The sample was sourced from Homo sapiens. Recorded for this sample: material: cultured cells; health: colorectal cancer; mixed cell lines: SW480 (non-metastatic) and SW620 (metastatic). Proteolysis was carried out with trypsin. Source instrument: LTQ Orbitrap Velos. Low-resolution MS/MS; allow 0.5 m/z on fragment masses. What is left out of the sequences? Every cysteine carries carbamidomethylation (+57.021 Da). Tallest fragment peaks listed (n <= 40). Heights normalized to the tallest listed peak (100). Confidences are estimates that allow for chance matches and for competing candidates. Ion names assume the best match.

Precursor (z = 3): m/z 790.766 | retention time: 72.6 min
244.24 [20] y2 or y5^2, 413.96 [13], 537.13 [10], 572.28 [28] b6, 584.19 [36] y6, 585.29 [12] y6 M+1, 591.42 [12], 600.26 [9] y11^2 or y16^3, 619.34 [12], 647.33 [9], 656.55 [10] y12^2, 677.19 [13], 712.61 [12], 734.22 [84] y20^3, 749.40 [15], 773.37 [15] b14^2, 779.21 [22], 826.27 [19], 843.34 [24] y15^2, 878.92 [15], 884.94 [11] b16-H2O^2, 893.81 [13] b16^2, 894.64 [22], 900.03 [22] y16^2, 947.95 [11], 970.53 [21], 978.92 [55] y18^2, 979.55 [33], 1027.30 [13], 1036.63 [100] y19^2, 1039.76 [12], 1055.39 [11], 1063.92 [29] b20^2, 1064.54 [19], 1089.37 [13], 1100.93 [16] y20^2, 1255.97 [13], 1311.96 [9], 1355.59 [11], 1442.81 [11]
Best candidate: GLKDGTILCTLMNKLQPGSVPK
Conf.: probable, 90%
Competing matches: n/a
Monoisotopic mass: 2369.2811 Da
Explained intensity: 58%
Cleavages seen: 9 of 21
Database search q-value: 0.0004
Source protein: Calponin-2 (CNN2, Q99439)
Residues: 53-74
Taxon: Homo sapiens